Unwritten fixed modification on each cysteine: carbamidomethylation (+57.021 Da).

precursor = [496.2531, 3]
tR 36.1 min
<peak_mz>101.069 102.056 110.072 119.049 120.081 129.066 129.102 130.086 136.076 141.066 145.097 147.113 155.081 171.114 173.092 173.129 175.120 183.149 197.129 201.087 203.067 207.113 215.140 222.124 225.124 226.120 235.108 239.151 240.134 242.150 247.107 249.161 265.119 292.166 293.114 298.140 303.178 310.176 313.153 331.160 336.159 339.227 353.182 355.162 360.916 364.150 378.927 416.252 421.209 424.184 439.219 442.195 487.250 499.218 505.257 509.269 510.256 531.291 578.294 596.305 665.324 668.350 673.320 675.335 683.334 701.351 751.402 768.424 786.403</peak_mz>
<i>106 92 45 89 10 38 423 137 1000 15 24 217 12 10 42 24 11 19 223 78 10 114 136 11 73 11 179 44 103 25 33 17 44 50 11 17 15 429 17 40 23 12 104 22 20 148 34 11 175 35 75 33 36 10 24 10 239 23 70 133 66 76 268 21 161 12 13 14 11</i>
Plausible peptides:
1. ELQKDSLYAEYK (0.99)
Modified residues: none; Formula: C67H103N15O23; Calculated monoisotopic mass: 1485.7351 Da; Explained intensity: 77%; Backbone bonds with an ion: 6 of 11; Neutral mass: 1485.737 Da; Order not shown by the fragments: E1-S6
Labelled peaks: 147.11 y1, 310.18 y2, 439.22 y3, 510.26 y4, 673.32 y5, 786.40 y6, 701.35 b6, 129.10 y1-H2O, 130.09 y1-NH3, 292.17 y2-H2O, 421.21 y3-H2O, 225.12 b2-H2O, 353.18 b3-H2O, 596.31 b5-H2O, 683.33 b6-H2O, 102.06 a1, 215.14 a2, 173.09 AE-CO internal, 201.09 AE internal, 203.07 DS internal, 207.11 YA-CO internal, 235.11 YA internal, 242.15 LQ internal, 265.12 EY-CO internal, 293.11 EY internal, 313.15 KDS-H2O internal, 331.16 KDS internal, 364.15 YAE internal, 101.07 imm. Q, 136.08 imm. Y

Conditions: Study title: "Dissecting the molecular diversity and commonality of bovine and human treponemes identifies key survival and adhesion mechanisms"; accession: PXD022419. Sample conditions: material: cell pellet. Protein cleavage by trypsin. Acquired on Q Exactive.